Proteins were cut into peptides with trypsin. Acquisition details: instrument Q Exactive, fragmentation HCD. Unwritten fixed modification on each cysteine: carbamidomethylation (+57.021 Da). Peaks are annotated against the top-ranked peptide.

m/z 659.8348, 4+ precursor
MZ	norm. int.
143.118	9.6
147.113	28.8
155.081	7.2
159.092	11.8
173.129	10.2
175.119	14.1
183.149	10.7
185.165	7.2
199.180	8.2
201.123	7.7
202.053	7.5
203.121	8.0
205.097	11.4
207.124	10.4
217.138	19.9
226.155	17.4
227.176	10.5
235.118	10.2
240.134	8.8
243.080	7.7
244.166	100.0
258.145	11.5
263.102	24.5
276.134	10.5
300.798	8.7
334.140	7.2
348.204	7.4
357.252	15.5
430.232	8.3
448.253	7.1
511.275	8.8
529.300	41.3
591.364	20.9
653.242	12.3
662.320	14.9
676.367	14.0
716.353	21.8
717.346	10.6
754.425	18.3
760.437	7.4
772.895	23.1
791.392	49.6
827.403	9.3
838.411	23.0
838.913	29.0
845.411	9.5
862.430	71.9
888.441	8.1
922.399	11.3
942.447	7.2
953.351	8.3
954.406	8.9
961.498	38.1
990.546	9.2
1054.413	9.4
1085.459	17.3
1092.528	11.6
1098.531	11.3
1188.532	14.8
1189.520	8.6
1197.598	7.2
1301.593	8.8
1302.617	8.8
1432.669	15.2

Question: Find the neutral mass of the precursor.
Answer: By the relation M = (m/z − 1.00728) × 4, M is 2635.310 Da.

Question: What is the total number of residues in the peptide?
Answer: Residue count: 23.

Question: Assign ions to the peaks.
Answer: 244.166 y2, 862.430 b8, 791.392 b7, 529.300 b5, 961.498 b9, 838.913 y14^2 13C, 147.113 y1, 263.102 internal FD, 772.895 y13^2, 838.411 y14^2, 716.353 y12^2, 591.364 y5, 754.425 y6, 226.155 y2-H2O, 357.252 y3, 676.367 b6, 1092.528 b10, 258.145 b2, 207.124 internal PH-CO, 235.118 internal PH, 845.411 b8-NH3, 990.546 y8, 240.134 b2-H2O, 430.232 b4, 348.204 internal PHL, 334.140 internal FDA

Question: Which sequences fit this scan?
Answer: KETAVFDAVMICSGHHVYPHLPK [0.99]